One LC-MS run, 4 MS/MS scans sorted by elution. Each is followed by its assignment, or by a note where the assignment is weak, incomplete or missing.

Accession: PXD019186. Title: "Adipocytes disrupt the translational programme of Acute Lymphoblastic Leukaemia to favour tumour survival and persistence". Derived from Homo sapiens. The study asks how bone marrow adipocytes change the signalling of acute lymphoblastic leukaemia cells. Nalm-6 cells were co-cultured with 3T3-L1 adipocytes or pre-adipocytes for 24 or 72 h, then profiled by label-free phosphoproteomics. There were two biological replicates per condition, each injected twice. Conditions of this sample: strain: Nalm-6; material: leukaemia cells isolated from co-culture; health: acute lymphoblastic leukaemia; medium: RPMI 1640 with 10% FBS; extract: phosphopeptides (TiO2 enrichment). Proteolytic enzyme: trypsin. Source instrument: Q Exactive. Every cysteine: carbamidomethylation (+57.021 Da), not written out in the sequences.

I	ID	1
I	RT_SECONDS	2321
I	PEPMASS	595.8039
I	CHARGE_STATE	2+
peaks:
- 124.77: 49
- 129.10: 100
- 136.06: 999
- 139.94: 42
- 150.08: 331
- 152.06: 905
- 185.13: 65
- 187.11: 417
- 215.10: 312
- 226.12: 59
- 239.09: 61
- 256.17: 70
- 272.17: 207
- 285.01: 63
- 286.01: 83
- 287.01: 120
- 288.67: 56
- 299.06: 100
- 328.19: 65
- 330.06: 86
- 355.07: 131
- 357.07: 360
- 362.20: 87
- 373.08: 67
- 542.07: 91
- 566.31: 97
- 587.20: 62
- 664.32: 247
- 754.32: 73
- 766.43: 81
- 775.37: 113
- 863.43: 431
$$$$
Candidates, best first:
1. DVIAQSQSGTGK (prob. 0.80)
What each peak is: 863.43 y9, 187.11 a2, 215.10 b2, 664.32 y7, 129.10 y1-H2O, 362.20 y4, 328.19 b3

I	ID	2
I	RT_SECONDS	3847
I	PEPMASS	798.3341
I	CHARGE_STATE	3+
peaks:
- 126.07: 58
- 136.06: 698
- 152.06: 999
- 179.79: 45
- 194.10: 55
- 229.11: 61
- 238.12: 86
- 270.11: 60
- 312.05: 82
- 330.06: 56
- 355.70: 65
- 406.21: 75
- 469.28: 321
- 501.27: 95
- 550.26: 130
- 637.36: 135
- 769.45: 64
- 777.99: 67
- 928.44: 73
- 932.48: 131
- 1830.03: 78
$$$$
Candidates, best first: no peptide assigned

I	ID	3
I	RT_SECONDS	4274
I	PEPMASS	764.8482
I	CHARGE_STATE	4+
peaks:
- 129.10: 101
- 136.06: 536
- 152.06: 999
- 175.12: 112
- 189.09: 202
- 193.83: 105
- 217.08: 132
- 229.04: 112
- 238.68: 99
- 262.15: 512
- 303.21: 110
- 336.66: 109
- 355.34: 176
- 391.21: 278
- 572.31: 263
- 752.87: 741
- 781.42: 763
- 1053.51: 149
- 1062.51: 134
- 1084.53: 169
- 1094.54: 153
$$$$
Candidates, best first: no confident match

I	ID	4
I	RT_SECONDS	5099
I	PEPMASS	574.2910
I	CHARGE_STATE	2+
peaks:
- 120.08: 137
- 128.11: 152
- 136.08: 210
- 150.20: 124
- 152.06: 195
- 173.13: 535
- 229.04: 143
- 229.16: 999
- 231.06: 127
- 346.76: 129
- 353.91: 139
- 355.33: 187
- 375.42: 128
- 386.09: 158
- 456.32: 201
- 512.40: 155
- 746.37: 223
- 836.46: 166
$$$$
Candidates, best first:
1. (pyro)-QAEELRQYK (prob. 0.55)
What each peak is: 136.08 imm(Y), 836.46 y6